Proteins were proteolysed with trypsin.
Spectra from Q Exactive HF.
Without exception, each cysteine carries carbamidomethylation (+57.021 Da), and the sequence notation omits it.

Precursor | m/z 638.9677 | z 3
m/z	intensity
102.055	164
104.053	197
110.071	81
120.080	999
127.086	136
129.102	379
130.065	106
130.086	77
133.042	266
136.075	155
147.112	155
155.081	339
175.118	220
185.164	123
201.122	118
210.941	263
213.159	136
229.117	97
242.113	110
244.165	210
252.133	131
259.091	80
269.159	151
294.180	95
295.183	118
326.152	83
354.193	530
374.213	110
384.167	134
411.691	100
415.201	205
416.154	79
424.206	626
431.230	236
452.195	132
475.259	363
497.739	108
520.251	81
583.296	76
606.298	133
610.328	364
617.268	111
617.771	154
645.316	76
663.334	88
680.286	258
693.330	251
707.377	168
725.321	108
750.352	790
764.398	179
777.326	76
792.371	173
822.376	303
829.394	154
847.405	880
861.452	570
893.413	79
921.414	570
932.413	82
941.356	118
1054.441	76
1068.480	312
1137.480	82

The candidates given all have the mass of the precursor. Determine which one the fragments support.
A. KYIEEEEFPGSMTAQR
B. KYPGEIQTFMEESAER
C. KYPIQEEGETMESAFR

Candidate A. A count of matched b and y ions gives 13 for A, 1 for B and 1 for C.

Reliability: high, 99%
Peak labels: 175.118 (y1), 374.213 (y3), 475.259 (y4), 606.298 (y5), 693.330 (y6), 750.352 (y7), 847.405 (y8), 424.206 (y8²⁺), 497.739 (y9²⁺), 663.334 (b5), 792.371 (b6), 921.414 (b7), 1068.480 (b8), 829.394 (y8-H2O), 415.201 (y8-H2O²⁺), 617.771 (y11-H2O²⁺), 645.316 (b5-H2O), 893.413 (a7), 127.086 (int PG-CO), 155.081 (int PG), 242.113 (int PGS), 259.091 (int EE), 102.055 (immonium E), 104.053 (immonium M), 120.080 (immonium F), 136.075 (immonium Y)